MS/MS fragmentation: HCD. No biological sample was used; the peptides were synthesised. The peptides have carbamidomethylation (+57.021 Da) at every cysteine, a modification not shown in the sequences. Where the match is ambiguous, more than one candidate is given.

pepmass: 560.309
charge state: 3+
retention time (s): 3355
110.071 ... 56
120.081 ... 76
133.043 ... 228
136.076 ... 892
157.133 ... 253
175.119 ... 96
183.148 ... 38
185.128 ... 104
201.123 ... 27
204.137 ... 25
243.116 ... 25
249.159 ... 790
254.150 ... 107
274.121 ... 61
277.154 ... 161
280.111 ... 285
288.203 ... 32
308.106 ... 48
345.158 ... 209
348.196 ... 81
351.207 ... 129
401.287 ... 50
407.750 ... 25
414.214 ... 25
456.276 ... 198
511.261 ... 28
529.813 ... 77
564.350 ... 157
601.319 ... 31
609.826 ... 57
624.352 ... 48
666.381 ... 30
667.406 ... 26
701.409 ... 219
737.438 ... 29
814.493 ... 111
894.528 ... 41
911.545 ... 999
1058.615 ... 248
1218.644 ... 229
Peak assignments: 110.071 [imm H]; 120.081 [imm F]; 133.043 [imm C(cam)]; 136.076 [imm Y]; 157.133 [int IA-CO]; 175.119 [y1]; 185.128 [int IA]; 249.159 [a2]; 274.121 [int IC]; 277.154 [b2]; 280.111 [int CF-CO]; 288.203 [y2]; 308.106 [int CF]; 345.158 [int AIC]; 351.207 [y5^2]; 401.287 [y3]; 407.750 [y6^2]; 414.214 [int LHY]; 456.276 [y7^2]; 529.813 [y8^2]; 564.350 [y4]; 609.826 [y9^2]; 624.352 [int PLHYL]; 701.409 [y5]; 737.438 [int PLHYLI]; 814.493 [y6]; 911.545 [y7]; 1058.615 [y8]; 1218.644 [y9]
Likeliest peptide: YIAICFPLHYLIR
Confidence: near certain, 99%
Theoretical neutral mass: 1677.9065 Da
Cleavages seen: 10 of 12
Neutral mass: 1677.905 Da
Order not shown by the fragments: Y1-I2, A3-I4